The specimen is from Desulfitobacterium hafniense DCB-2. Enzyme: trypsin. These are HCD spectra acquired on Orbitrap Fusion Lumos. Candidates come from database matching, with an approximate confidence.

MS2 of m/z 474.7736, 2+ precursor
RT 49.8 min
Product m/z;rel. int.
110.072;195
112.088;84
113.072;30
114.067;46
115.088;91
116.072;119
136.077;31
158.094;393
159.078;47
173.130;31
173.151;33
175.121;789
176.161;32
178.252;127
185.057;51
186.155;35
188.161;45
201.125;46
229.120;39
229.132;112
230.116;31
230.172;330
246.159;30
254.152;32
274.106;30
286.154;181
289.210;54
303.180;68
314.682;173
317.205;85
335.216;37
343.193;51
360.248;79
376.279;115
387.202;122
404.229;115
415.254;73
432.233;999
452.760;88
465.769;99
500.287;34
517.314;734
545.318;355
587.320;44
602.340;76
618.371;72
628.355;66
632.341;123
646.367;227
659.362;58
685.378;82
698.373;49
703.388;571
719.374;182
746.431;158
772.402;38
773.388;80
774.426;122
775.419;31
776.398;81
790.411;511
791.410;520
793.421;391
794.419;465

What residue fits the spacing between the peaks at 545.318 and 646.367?
The separation is 101.049, consistent with threonine (T) at residue mass 101.048.

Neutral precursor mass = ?
947.533 Da, where the mass equals 2 times (m/z − 1.00728).

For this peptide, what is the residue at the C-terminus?
It is arginine (R).

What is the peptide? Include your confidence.
(tmt)-SDLTGAR
Assignment confidence: firm, 99%

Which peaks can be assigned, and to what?
175.121 y1 | 246.159 y2 | 303.180 y3 | 404.229 y4 | 517.314 y5 | 632.341 y6 | 317.205 b1 | 432.233 b2 | 545.318 b3 | 646.367 b4 | 703.388 b5 | 774.426 b6 | 158.094 y1-17 | 229.132 y2-17 | 286.154 y3-17 | 387.202 y4-17 | 500.287 y5-17 | 628.355 b4-18 | 685.378 b5-18 | 289.210 a1 | 618.371 a4 | 746.431 a6 | 465.769 precursor-18^2 | 159.078 internal-TG | 201.125 internal-DL-28 | 229.120 internal-DL | 230.116 internal-TGA | 112.088 imm(R-17) | 230.172 intact tag

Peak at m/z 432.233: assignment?
m/z 432.233, ion b2, the first 2 residues (SD), charge 1+.

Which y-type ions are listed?
y1, y2, y3, y4, y5 and y6.